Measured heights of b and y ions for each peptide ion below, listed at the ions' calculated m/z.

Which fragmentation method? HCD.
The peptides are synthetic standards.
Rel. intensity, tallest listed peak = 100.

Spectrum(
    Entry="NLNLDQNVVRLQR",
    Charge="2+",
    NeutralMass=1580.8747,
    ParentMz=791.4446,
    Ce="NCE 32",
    peakList={175.119: (19, "y1"), 228.134: (18, "b2"), 303.178: (3, "y2"), 342.177: (8, "b3"), 416.262: (6, "y3"), 442.775: (1, "y7++"), 455.261: (3, "b4"), 506.804: (100, "y8++"), 564.318: (3, "y9++"), 570.288: (2, "b5"), 572.363: (1, "y4"), 620.860: (4, "y10++"), 671.431: (2, "y5"), 677.881: (7, "y11++"), 698.347: (1, "b6"), 734.423: (4, "y12++"), 884.542: (1, "y7"), 911.458: (1, "b8"), 1012.601: (2, "y8"), 1127.628: (1, "y9"), 1166.628: (2, "b10"), 1240.712: (1, "y10"), 1279.712: (2, "b11"), 1354.755: (1, "y11"), 1407.770: (9, "b12")}
)

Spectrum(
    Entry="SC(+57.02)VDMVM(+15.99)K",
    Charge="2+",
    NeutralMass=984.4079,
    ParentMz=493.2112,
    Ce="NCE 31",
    peakList={147.113: (24, "y1"), 248.070: (100, "b2"), 294.148: (52, "y2"), 347.138: (5, "b3"), 393.217: (20, "y3"), 449.695: (7, "y7++"), 462.165: (5, "b4"), 524.257: (29, "y4"), 639.284: (72, "y5"), 692.274: (1, "b6"), 738.352: (79, "y6")}
)

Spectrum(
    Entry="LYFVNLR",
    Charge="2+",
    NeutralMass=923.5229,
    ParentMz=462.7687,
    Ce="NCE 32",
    peakList={175.119: (6, "y1"), 277.155: (12, "b2"), 288.203: (2, "y2"), 324.695: (1, "y5++"), 402.246: (10, "y3"), 406.227: (1, "y6++"), 424.223: (1, "b3"), 501.314: (22, "y4"), 637.334: (1, "b5"), 648.383: (100, "y5"), 811.446: (24, "y6")}
)

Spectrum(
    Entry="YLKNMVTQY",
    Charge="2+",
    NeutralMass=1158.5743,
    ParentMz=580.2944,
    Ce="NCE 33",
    peakList={182.081: (100, "y1"), 277.155: (29, "b2"), 310.140: (35, "y2"), 325.670: (6, "b5++"), 375.204: (4, "b6++"), 405.250: (10, "b3"), 411.187: (24, "y3"), 425.728: (14, "b7++"), 489.758: (4, "b8++"), 510.256: (3, "y4"), 519.293: (31, "b4"), 650.333: (83, "b5"), 749.401: (68, "b6"), 850.449: (26, "b7"), 883.434: (52, "y7"), 978.508: (11, "b8"), 996.518: (11, "y8")}
)